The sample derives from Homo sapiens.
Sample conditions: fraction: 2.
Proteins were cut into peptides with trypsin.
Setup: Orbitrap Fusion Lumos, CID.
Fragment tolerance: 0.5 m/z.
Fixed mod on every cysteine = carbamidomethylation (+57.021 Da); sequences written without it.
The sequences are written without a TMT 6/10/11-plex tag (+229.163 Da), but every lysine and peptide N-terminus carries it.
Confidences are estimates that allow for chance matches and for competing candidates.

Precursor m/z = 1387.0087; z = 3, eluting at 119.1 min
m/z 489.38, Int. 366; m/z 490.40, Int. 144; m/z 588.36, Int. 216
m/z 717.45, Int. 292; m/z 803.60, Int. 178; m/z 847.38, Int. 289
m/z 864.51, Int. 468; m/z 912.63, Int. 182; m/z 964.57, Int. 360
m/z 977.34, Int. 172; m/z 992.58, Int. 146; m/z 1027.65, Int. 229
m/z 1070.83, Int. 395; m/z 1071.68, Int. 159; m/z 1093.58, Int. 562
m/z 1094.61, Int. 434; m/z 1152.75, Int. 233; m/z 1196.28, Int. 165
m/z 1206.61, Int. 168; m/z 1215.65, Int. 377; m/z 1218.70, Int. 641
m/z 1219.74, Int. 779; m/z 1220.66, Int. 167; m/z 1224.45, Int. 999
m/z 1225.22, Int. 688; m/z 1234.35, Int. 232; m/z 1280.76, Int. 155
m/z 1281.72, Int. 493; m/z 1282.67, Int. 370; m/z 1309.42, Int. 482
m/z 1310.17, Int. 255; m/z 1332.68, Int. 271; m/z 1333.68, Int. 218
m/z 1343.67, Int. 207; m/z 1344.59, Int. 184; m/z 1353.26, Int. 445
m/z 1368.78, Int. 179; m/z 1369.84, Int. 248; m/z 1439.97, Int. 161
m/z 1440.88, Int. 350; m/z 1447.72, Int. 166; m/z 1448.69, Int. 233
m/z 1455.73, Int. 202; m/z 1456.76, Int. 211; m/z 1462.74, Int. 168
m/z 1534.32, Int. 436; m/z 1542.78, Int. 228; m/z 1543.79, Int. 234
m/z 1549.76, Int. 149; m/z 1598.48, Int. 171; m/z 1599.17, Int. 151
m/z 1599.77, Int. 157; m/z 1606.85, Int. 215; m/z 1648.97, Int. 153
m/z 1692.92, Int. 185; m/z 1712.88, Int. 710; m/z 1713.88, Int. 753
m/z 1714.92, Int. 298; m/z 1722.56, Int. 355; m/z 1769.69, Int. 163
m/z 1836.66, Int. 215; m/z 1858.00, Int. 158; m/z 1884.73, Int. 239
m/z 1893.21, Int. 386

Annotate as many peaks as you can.
m/z 489.38: y(2) +LK
m/z 588.36: y(3) +V
m/z 717.45: y(4) +E
m/z 864.51: y(5) +F
m/z 992.58: y(6) +Q
m/z 1218.70: y(8) +PE
m/z 1332.68: y(9) +N
m/z 1447.72: y(10) +D
m/z 803.60: y(12)^2+ +GT
m/z 1692.92: y(13) +S
m/z 912.63: y(14)^2+ +M
m/z 1070.83: y(17)^2+ +STQ
m/z 1224.45: y(20)^2+ +GSY
m/z 1280.76: y(21)^2+ +I
m/z 1309.42: y(22)^2+ +G
m/z 1439.97: y(25)^2+ +SSS
m/z 1598.48: y(28)^2+ +EST
m/z 964.57: b(7)
m/z 1093.58: b(8) +E
m/z 1281.72: b(10) +ST
m/z 1368.78: b(11) +S
m/z 1455.73: b(12) +S
m/z 1542.78: b(13) +S
m/z 1599.77: b(14) +G
m/z 1712.88: b(15) +I
m/z 1234.35: b(22)^2+
m/z 1343.67: y(23)-H2O^2+
m/z 490.40: y(2) isotope
m/z 1094.61: b(8) isotope
m/z 1282.67: b(10) isotope
m/z 1333.68: y(9) isotope
m/z 1456.76: b(12) isotope
m/z 1543.79: b(13) isotope
m/z 1713.88: b(15) isotope

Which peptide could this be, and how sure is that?
YGSLNSLESTSSSGIGSYSTQMSGTDNPEQFEVLK
How sure: high, 99%

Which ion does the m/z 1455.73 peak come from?
m/z 1455.73 is assigned as b(12), that is, the first 12 residues (YGSLNSLESTSS), charge 1+.

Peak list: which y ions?
y2, y3, y4, y5, y6, y8, y9, y10, y12, y13, y14, y17, y20, y21, y22, y25 and y28.